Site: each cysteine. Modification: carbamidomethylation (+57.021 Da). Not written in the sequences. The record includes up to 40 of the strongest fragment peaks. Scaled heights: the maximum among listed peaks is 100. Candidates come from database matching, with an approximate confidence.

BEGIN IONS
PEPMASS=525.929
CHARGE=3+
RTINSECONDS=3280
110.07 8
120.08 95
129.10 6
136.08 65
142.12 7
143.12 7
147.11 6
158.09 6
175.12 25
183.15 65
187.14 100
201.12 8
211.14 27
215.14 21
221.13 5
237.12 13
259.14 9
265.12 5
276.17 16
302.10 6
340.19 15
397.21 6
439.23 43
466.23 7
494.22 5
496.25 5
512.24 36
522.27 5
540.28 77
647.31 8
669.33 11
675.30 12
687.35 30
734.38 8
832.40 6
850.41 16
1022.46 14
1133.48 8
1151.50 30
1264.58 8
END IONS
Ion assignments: y1 at 175.12, y2 at 276.17, y3 at 439.23, y4 at 540.28, y5 at 687.35, y6 at 850.41, y8 at 1022.46, y9 at 1151.50, y10 at 1264.58, b2 at 215.14, y1-NH3 at 158.09, y2-NH3 at 259.14, y4-H2O at 522.27, y5-H2O at 669.33, y6-H2O at 832.40, a2 at 187.14, int IP-CO at 183.15, int IP at 211.14, int TY-CO at 237.12, int TY at 265.12, int EGD at 302.10, int PIE at 340.19, int PIEG at 397.21, int PIEGD at 512.24, int PIEGDY at 675.30, immonium F at 120.08, immonium Y at 136.08
ID: TIPIEGDYFTYTR, 0.99
PTMs: none; Formula: C73H106N16O23; Theoretical neutral mass: 1574.7617 Da; Intensity explained: 90%; Backbone bonds with an ion: 10 of 12; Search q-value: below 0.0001; Neutral mass: 1574.765 Da; Order not shown by the fragments: T1-I2, G6-D7

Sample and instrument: Apparently 1 µg total protein injected on a Q Exactive with a 12 cm column at room temperature; acetic acid may have been used in extraction. Proteins were subjected to digestion with trypsin. Peptide fragmentation: HCD.